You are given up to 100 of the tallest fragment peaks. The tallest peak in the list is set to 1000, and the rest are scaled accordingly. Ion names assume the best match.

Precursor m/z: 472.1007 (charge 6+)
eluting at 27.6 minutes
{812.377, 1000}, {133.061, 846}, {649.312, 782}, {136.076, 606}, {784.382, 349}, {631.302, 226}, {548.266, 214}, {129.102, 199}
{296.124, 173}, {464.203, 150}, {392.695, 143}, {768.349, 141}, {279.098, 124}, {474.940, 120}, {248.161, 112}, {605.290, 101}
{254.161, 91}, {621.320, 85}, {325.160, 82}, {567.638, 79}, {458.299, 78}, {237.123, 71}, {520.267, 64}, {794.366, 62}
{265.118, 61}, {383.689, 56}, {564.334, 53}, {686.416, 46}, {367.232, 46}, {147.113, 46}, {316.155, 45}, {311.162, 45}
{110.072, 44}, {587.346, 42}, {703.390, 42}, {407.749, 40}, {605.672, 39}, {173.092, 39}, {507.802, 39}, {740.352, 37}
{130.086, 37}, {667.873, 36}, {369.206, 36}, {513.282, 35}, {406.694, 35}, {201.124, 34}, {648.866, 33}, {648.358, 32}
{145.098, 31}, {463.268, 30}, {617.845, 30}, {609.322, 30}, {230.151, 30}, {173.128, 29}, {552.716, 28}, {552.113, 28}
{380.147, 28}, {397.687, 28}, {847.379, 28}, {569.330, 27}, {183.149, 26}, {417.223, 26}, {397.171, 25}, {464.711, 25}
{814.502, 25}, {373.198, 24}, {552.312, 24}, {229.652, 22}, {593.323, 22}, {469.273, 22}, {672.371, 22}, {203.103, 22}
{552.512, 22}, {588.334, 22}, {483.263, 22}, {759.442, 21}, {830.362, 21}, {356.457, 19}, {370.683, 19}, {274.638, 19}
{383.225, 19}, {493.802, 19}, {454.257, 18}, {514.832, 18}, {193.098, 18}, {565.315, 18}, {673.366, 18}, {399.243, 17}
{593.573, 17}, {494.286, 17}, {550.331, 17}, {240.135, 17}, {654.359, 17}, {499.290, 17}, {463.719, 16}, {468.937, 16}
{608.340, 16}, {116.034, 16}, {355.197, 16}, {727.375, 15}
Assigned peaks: 147.113 [y1 +K], 248.161 [y2 +T], 458.299 [y4 +PI], 229.652 [y4^2+], 587.346 [y5 +E], 686.416 [y6 +V], 814.502 [y7 +K], 569.330 [y10^2+ +SVH], 474.940 [y12^3+ +ER], 513.282 [y13^3+ +D], 567.638 [y14^3+ +Y], 173.092 [b2 +AT], 407.749 [b7^2+], 507.802 [b9^2+ +SI], 703.390 [b12^2+ +LYD], 593.323 [b15^3+ +ERS], 129.102 [y1-H2O], 130.086 [y1-NH3], 230.151 [y2-H2O], 399.243 [y7-NH3^2+], 499.290 [b9-NH3^2+], 145.098 [a2], 110.072 [Imm-H], 136.076 [Imm-Y]
Possible sequences:
1) ATEKKQKSILYDERSVHKVEPITK (high)
Mods: none
Chemical formula: C125H211N35O39
Theoretical neutral mass: 2826.5603 Da
Mass error: +0.1 ppm
Bond coverage: 14 of 23
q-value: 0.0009
Protein match: Proteasome subunit alpha type-2 (PSMA2, P25787)
Position in protein: 47-70
Protein's organism: Homo sapiens

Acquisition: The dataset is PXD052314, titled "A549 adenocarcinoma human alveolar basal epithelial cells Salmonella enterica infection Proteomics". The study covers Escherichia coli and Homo sapiens. Conditions of this sample: strain: A549; material: cells. Which protease was used? None; the peptides were measured undigested. Acquisition details: instrument Orbitrap Exploris 480, fragmentation HCD.